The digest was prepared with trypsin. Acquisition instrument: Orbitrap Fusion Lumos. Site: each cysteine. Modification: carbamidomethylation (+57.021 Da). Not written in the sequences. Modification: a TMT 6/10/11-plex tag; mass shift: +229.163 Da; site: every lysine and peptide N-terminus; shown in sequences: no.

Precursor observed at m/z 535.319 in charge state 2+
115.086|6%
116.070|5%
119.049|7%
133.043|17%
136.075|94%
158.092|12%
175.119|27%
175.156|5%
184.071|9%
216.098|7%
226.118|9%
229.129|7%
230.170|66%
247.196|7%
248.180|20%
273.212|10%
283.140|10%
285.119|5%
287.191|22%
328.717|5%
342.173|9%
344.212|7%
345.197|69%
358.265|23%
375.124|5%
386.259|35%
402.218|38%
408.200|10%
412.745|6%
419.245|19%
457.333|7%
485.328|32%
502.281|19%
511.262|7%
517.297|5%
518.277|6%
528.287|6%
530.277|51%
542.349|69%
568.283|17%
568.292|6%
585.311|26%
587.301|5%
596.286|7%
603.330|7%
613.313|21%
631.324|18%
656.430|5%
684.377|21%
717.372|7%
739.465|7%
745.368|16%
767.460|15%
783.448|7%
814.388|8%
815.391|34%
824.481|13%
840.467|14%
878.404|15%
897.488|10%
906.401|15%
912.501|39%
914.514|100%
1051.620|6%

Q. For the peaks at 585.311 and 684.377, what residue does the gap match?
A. The interval measures 99.066 and matches valine (V), residue mass 99.068.

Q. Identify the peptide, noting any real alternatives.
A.
1) GVVGPQGAR - 99%

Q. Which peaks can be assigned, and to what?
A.
y1-NH3: 158.092
y1: 175.119
y2-NH3: 229.129
whole tag: 230.170
internal-GPQ: 283.140
b1: 287.191
a2: 358.265
b2: 386.259
a3: 457.333
b3: 485.328
y5-NH3: 511.262
y5: 528.287
b4: 542.349
y6-NH3: 568.283
y6: 585.311
y7: 684.377
a6: 739.465
b6: 767.460
y8: 783.448
b7: 824.481

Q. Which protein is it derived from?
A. Collagen alpha-2(I) chain (Col1a2, Q01149), residues 163 to 171.

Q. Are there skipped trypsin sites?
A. It has none.

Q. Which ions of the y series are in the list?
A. y1, y5, y6, y7 and y8.

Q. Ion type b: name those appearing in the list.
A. b1, b2, b3, b4, b6 and b7.